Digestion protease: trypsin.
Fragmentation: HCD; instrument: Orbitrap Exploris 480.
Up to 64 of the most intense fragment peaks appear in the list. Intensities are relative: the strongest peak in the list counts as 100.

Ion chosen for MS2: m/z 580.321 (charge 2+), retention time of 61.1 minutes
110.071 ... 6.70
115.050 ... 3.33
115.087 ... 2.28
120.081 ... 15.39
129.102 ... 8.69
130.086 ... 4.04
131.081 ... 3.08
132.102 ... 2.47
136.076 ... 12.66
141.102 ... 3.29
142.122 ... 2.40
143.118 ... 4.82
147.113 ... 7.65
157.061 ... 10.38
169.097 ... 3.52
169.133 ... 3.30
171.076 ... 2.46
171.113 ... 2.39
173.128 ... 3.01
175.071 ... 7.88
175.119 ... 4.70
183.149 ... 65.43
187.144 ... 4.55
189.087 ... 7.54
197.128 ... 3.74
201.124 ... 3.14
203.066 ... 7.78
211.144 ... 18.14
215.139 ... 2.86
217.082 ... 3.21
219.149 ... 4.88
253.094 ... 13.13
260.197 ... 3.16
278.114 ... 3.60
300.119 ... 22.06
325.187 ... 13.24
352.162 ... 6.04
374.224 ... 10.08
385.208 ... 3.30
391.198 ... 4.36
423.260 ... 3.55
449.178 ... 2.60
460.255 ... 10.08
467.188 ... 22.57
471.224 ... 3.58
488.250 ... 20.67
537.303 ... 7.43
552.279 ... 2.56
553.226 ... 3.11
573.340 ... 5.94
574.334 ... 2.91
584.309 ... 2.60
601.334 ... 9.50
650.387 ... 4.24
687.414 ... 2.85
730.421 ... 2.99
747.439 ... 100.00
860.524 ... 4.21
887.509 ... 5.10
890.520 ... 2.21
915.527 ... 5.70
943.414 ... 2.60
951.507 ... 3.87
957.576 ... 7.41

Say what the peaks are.
147.11 y1 +K, 260.20 y2 +I, 423.26 y3 +Y, 537.30 y4 +N, 650.39 y5 +L, 747.44 y6 +P, 374.22 y6++, 860.52 y7 +I, 957.58 y8 +P, 203.07 b2 +SD, 300.12 b3 +P, 129.10 y1-H2O, 130.09 y1-NH3, 175.07 a2, 325.19 int PLN, 391.20 int LNY, 488.25 int PLNY, 601.33 int PLNYI, 136.08 immonium Y

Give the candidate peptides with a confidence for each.
1) SDPIPLNYIK [99%]

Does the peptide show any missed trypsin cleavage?
None were missed.

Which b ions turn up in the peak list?
b2 and b3.

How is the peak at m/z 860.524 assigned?
The signal at m/z 860.524 is annotated y7: the last 7 residues (IPLNYIK), charge 1+.